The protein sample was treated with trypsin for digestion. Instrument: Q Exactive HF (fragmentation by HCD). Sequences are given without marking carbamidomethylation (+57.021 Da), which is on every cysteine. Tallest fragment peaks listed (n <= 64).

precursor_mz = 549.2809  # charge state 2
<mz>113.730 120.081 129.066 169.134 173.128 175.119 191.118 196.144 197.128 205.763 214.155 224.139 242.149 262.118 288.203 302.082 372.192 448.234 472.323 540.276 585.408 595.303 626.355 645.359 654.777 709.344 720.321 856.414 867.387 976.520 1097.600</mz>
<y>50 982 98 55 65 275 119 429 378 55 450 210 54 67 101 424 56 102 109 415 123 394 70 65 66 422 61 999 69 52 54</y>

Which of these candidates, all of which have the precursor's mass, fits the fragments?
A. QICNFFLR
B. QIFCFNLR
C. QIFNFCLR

QIFNFCLR, candidate C. Ion matches (b and y): 4 for A, 5 for B and 7 for C.

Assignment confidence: very strong
Interpreted peaks:
y1	175.119
y2	288.203
y3	448.234
y4	595.303
y5	709.344
y6	856.414
b2	242.149
b2-H2O	224.139
b3-NH3	372.192
a2	214.155
precursor-H2O^2	540.276
int(FN)	262.118
immonium F	120.081